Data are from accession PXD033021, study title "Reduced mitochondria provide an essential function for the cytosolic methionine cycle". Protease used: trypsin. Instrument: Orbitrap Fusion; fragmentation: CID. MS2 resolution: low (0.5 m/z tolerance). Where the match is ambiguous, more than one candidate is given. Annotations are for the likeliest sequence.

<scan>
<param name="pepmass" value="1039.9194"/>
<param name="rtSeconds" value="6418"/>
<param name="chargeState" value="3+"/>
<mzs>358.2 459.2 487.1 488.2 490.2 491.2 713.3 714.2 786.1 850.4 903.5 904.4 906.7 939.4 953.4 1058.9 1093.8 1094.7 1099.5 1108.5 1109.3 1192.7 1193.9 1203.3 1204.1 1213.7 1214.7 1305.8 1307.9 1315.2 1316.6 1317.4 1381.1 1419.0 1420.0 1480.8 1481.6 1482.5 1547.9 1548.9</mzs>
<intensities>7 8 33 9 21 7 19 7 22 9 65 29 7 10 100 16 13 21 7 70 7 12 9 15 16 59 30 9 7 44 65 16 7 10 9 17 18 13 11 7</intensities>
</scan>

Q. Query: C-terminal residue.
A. Lysine, i.e. K.

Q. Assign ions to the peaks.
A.
  358.2 b1
  459.2 a2
  487.1 b2
  488.2 b2 isotope
  490.2 y3
  491.2 y3 isotope
  713.3 b4
  714.2 b4 isotope
  786.1 y12++
  850.4 y13++
  903.5 y8
  904.4 y8 isotope
  953.4 b13++
  1058.9 b15++
  1093.8 b8
  1108.5 b16++
  1192.7 b9
  1193.9 b9 isotope
  1203.3 y20++
  1213.7 y11
  1214.7 y11 isotope
  1305.8 b10
  1316.6 y22++
  1381.1 y23++
  1419.0 b11
  1420.0 b11 isotope
  1547.9 b12
  1548.9 b12 isotope

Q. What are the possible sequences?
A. (tmt)-QEPEPSPVVILEK(tmt)PNVPGGSDGGK(tmt) (high, 99%)

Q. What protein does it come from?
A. Ras-related protein Rab-5C (PAPYR_1535, A0ABQ8UWB4), residues 170 to 193.

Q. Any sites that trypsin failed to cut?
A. No missed cleavages.